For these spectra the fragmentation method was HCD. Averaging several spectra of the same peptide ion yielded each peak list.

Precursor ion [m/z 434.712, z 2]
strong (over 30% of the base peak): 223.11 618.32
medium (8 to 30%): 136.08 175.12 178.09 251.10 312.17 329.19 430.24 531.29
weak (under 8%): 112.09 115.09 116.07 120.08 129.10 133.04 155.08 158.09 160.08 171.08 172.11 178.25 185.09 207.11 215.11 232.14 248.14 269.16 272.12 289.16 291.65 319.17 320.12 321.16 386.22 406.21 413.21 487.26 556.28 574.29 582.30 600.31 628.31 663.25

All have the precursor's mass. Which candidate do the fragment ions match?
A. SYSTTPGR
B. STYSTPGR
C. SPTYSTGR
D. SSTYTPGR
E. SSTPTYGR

Answer: A
Per candidate, the matched b and y ions number 7 for A, 4 for B, 3 for C, 4 for D and 2 for E.

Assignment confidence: very high
Matched peaks:
  112.09 immonium R-NH3
  136.08 immonium Y
  155.08 internal PG
  158.09 y(1)-NH3
  175.12 y(1)
  207.11 y(4)-NH3^2
  215.11 y(2)-NH3
  223.11 a(2)
  232.14 y(2)
  251.10 b(2)
  312.17 y(3)-NH3
  320.12 b(3)-H2O
  329.19 y(3)
  413.21 y(4)-NH3
  430.24 y(4)
  531.29 y(5)
  600.31 y(6)-H2O
  618.32 y(6)